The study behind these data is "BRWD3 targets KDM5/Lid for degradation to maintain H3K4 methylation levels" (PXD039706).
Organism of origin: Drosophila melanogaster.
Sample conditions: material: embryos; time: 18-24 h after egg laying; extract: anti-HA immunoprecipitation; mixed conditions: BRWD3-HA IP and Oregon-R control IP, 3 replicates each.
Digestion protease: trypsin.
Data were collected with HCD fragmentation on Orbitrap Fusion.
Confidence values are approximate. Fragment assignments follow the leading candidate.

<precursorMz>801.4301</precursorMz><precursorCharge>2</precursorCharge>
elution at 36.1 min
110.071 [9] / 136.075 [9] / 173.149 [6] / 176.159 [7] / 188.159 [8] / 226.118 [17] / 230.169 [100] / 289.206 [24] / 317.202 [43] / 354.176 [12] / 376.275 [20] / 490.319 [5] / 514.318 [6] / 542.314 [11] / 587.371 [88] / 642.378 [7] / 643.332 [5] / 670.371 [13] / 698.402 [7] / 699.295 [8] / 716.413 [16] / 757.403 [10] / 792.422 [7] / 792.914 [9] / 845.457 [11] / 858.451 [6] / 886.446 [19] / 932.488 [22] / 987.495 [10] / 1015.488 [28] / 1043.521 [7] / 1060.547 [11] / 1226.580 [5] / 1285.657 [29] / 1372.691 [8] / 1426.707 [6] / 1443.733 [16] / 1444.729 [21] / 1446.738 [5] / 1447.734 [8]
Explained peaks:
- 376.275: y1
- 490.319: y2
- 587.371: y3
- 716.413: y4
- 845.457: y5
- 932.488: y6
- 1060.547: y7
- 1285.657: y9
- 643.332: y9++
- 317.202: b1
- 542.314: b3
- 670.371: b4
- 757.403: b5
- 886.446: b6
- 1015.488: b7
- 1226.580: b9
- 698.402: y4-H2O
- 1043.521: y7-NH3
- 289.206: a1
- 514.318: a3
- 642.378: a4
- 858.451: a6
- 987.495: a7
- 792.422: parent-H2O++
- 792.914: parent-NH3++
- 226.118: int. PQ
- 354.176: int. PQQ
- 699.295: int. PQQSEE
- 230.169: intact tag
Plausible peptides:
  [+229.1629]-SPQQSEEPNK[+229.1629] (99%)
Mods: a TMT 6/10/11-plex tag on the N-terminus and a TMT 6/10/11-plex tag on K10
Elemental formula: C62[13C]8H114N16[15N]2O24
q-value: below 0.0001
Residues whose order the peaks leave open: P2-Q3